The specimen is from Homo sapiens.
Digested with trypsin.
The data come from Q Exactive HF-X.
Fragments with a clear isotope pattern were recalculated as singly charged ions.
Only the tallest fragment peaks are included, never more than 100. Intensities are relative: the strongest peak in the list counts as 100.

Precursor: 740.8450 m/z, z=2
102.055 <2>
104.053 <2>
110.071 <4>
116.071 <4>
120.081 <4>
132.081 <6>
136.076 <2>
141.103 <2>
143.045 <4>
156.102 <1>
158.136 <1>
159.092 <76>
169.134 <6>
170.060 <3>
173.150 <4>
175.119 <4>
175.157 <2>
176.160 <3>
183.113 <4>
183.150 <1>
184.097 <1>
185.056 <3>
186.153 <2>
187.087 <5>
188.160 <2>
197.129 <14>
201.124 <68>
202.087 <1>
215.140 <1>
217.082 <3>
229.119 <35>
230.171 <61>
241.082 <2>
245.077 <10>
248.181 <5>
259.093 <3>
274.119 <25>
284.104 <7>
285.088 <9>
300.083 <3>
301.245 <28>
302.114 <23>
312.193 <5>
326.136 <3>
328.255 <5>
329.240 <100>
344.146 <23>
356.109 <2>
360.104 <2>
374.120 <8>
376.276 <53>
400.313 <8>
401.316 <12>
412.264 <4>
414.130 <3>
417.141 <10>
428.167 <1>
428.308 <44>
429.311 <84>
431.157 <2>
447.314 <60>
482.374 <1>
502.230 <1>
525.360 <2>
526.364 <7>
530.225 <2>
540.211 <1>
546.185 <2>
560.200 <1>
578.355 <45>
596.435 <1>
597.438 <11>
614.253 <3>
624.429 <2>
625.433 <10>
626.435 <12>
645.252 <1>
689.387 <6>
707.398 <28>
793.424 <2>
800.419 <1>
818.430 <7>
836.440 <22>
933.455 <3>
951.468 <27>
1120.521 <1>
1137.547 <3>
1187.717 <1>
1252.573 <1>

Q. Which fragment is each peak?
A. 376.28 -> y1, 447.31 -> y2, 578.36 -> y3, 707.40 -> y4, 836.44 -> y5, 951.47 -> y6, 1137.55 -> y7, 1252.57 -> y8, 229.12 -> b2, 344.15 -> b3, 530.23 -> b4, 645.25 -> b5, 689.39 -> y4-H2O, 818.43 -> y5-H2O, 933.46 -> y6-H2O, 1120.52 -> y7-NH3, 326.14 -> b3-H2O, 201.12 -> a2, 502.23 -> a4, 217.08 -> internal DE-CO, 241.08 -> internal EE-H2O, 245.08 -> internal DE, 259.09 -> internal EE, 274.12 -> internal DW-CO, 302.11 -> internal DW, 356.11 -> internal DEE-H2O, 374.12 -> internal DEE, 417.14 -> internal DWD, 431.16 -> internal WDE, 546.19 -> internal DWDE, 560.20 -> internal WDEE, 102.06 -> imm(E), 104.05 -> imm(M), 159.09 -> imm(W), 230.17 -> intact tag

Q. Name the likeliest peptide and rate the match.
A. DLDWDEEMAK(+229.16) 0.99